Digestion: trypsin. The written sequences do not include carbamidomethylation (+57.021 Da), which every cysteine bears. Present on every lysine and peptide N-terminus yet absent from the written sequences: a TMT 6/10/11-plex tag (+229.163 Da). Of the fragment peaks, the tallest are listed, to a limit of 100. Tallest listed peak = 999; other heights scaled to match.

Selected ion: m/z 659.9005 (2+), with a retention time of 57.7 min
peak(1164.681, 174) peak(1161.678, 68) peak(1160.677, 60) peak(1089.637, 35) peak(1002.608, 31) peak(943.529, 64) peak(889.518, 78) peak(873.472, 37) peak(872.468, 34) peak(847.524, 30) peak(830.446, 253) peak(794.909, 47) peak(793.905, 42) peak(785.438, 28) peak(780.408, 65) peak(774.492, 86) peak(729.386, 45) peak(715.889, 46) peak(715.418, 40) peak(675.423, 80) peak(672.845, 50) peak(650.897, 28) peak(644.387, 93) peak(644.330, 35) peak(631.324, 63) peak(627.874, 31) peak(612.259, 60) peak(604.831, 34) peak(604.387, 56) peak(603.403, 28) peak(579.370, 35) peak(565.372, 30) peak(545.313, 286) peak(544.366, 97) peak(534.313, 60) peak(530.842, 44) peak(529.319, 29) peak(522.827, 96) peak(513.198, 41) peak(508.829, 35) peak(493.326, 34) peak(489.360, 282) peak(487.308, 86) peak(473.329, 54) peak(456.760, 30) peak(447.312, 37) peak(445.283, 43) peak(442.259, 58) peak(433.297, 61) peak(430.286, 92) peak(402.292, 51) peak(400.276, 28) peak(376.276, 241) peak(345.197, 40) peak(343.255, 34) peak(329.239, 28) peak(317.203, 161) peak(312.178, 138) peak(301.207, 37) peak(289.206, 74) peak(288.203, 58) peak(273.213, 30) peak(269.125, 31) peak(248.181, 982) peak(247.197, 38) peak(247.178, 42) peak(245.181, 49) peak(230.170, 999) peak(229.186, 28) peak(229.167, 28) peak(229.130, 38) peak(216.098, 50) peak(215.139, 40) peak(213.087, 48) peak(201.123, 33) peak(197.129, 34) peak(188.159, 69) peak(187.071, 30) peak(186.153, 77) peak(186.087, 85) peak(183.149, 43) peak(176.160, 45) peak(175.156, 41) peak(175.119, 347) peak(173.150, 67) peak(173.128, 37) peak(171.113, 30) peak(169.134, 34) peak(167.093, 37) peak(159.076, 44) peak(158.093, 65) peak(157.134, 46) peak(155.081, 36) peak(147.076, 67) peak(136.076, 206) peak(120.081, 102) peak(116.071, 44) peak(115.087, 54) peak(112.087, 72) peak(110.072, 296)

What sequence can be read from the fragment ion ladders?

At charge 2+, a precursor m/z of 659.9005 gives a neutral mass of 1317.786 Da.

y series, C-terminal residue first, counted from water plus a proton (19.018):
y1 376.276: +357.258 = K(+229.16)
y2 489.360: +113.084 = L/I
y3 604.387: +115.027 = D
y4 675.423: +71.036 = A
y5 774.492: +99.069 = V
y6 889.518: +115.026 = D
y7 1002.608: +113.090 = L/I
Mass difference, last y ion to MH+: 316.19 = S with the terminal +229.16

b series, read from the N-terminus, starting from a proton (1.007):
b1 317.203: +316.196 = S with the terminal +229.16
b2 430.286: +113.083 = L/I
b3 545.313: +115.027 = D
b4 644.387: +99.074 = V
b5 715.418: +71.031 = A
b6 830.446: +115.028 = D
b7 943.529: +113.083 = L/I
Delta (MH+ - H2O - last b): 357.25 = K(+229.16)

With a calculated mass of 1317.791 Da, SIDVADLK is the matched peptide. Telling L from I takes more than these masses.

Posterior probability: 0.99
Annotation:
230.170  intact tag
289.206  a1
317.203  b1
376.276  y1
402.292  a2
430.286  b2
489.360  y2
545.313  b3
604.387  y3
644.387  b4
650.897  prec-H2O²⁺
675.423  y4
715.418  b5
774.492  y5
830.446  b6
889.518  y6
943.529  b7
1002.608  y7